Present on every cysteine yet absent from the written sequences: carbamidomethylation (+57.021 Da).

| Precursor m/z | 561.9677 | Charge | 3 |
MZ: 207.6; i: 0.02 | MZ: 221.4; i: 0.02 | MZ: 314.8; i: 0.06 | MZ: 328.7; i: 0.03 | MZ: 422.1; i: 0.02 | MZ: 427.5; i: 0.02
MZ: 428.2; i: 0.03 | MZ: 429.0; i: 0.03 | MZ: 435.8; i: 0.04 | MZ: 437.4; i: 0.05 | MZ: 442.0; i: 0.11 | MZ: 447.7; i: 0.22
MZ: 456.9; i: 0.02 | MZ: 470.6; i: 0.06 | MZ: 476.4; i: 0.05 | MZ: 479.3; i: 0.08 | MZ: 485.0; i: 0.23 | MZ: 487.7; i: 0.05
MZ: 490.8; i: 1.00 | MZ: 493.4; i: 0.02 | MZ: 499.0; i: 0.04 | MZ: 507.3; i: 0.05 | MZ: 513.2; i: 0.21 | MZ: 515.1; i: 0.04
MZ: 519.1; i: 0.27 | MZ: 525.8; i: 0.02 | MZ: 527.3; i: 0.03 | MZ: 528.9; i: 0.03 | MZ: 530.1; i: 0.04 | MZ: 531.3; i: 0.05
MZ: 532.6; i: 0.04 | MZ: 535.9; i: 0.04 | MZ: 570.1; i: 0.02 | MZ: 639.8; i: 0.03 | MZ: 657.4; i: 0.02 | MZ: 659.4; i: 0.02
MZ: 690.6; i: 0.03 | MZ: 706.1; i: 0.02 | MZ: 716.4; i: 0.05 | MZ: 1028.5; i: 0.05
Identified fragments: 328.7 = b5 2+ | 485.0 = b8 2+ | 490.8 = y12 3+ | 527.3 = b4 | 531.3 = y4 | 657.4 = y11 2+ | 659.4 = y5 | 716.4 = y6 | 1028.5 = y9
Top candidate: VDRREPNTGKNLRE (near certain, 99%)
Mods: none
Elemental formula: C68H118N26O24
Monoisotopic mass: 1682.8812 Da
Precursor error: +0.0 ppm
Matched intensity: 45%
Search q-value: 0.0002
From protein: Heat shock protein sti1 homolog (sti1, Q9USI5)
Protein positions: 496-509
Species: Schizosaccharomyces pombe
Stretches of unproven order: V1-D2, P6-T8, N11-E14

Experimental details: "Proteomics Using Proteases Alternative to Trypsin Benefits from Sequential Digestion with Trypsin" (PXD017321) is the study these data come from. The sample is from Schizosaccharomyces pombe OY26. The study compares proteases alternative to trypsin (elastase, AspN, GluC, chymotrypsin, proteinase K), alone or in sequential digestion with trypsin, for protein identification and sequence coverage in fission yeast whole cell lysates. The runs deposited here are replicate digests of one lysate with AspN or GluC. Conditions of this sample: strain: oy26; material: whole cell lysate; extract: in-gel digest with GluC. The digestion used Glu-C. The measurements used LTQ Orbitrap Elite as the mass spectrometer and CID for fragmentation. Fragment masses are of low resolution, good to about 0.5 m/z.